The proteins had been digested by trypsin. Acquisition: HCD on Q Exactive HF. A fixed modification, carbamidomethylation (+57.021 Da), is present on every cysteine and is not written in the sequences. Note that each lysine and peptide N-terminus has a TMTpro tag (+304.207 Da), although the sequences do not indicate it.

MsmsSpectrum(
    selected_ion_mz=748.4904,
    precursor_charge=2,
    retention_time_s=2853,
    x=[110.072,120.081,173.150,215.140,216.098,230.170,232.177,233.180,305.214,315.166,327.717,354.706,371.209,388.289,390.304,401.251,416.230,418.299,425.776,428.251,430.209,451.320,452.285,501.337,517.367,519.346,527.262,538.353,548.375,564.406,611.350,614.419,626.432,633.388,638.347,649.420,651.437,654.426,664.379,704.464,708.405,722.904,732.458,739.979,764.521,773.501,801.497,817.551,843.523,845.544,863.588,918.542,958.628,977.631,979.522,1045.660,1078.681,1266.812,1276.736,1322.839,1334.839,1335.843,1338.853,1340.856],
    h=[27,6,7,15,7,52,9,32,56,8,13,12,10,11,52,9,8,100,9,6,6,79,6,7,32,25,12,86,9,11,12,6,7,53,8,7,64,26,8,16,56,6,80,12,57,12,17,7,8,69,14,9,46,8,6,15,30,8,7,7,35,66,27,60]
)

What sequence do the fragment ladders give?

Given a precursor m/z of 748.4904 and a charge of 2+, the neutral mass equals 1494.966 Da.

y ions: C-terminus first, starting mass water plus a proton (19.018):
y1 451.320: +432.302 = K(+304.21)
y2 538.353: +87.033 = S
y3 651.437: +113.084 = L/I
y4 764.521: +113.084 = L/I
y5 863.588: +99.067 = V
y6 977.631: +114.043 = N
y7 1078.681: +101.050 = T
Going from the last y ion to the whole peptide (MH+): 417.29 = L/I with the terminal +304.21

b series read N-terminus first; origin at a proton (1.007):
b1 418.299: +417.292 = L/I with the terminal +304.21
b2 519.346: +101.047 = T
b3 633.388: +114.042 = N
b4 732.458: +99.070 = V
b5 845.544: +113.086 = L/I
b6 958.628: +113.084 = L/I
b7 1045.660: +87.032 = S
From the final b ion to the full peptide (MH+, water subtracted): 432.30 = K(+304.21)

matched_peptide = ITNVLLSK; calculated_mass = 1494.963 Da. Caveat: nothing in these steps tells L from I.

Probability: 0.99
Ions assigned:
m/z 451.32: y1
m/z 538.35: y2
m/z 651.44: y3
m/z 764.52: y4
m/z 863.59: y5
m/z 977.63: y6
m/z 1078.68: y7
m/z 418.30: b1
m/z 519.35: b2
m/z 633.39: b3
m/z 732.46: b4
m/z 845.54: b5
m/z 958.63: b6
m/z 1045.66: b7
m/z 501.34: b2-H2O
m/z 390.30: a1
m/z 704.46: a4
m/z 817.55: a5
m/z 739.98: precursor-NH3++
m/z 216.10: internal TN
m/z 315.17: internal TNV
m/z 428.25: internal TNVL
m/z 305.21: intact tag